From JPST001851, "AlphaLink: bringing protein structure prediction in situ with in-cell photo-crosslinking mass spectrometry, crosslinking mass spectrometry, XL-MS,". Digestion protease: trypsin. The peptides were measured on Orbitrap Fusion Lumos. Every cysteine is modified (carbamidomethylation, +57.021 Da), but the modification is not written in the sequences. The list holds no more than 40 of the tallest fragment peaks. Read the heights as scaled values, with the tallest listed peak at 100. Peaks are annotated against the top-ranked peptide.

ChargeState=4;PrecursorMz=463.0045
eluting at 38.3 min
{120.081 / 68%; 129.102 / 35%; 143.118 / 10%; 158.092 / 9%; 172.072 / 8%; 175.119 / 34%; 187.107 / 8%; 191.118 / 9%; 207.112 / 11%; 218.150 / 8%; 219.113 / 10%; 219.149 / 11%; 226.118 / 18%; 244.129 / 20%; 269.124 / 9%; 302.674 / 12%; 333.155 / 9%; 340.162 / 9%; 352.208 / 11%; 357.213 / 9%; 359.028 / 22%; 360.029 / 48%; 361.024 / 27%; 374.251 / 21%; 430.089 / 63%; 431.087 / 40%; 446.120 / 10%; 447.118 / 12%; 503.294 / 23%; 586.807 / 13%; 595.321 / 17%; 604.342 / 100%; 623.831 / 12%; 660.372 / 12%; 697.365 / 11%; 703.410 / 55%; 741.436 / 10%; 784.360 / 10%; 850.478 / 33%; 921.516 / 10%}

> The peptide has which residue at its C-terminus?
Arginine, R.

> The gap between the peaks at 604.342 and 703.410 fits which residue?
The observed gap, 99.068, agrees with the residue mass of valine (V), 99.068.

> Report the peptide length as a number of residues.
The peptide is 17 residues long.

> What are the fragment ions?
- 604.342: y5
- 120.081: imm. F
- 703.410: y6
- 175.119: y1
- 850.478: y7
- 503.294: y4
- 374.251: y3
- 244.129: internal DK
- 595.321: y11^2+
- 586.807: y11-17^2+
- 302.674: y5^2+
- 660.372: b6
- 623.831: y12^2+
- 352.208: y6^2+
- 697.365: y13^2+
- 921.516: y8
- 219.113: internal AF
- 269.124: internal PGN
- 158.092: y1-17
- 357.213: internal DKI
- 340.162: internal PGNA
- 191.118: internal AF-28
- 333.155: internal NAF
- 187.107: a2
- 172.072: internal GN

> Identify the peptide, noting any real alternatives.
VDKIFGPGNAFVTEAKR
Match probability: 99%

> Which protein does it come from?
Histidinol dehydrogenase (hisD, Q8X8T3), residues 203 to 219.